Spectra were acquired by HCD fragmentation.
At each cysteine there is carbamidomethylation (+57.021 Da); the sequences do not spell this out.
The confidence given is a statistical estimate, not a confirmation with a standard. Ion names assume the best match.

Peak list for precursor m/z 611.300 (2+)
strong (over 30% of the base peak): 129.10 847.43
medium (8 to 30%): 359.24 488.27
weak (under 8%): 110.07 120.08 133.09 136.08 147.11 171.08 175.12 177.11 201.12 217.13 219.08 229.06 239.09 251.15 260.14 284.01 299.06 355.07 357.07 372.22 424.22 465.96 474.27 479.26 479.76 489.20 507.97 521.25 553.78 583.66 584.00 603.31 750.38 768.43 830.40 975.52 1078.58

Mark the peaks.
ion	m/z
y1	175.12
y3	359.24
y4	474.27
y5	603.31
y6	750.38
y7	847.43
y7++	424.22
y8	975.52
y8++	488.27
y9++	553.78
y7-NH3	830.40
y8-H2O++	479.26
y8-NH3++	479.76
b2-H2O	229.06
a2	219.08
int. MK	260.14
int. PFED	489.20
imm F	120.08

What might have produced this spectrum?
DMKPFEDALR
Estimated confidence: confident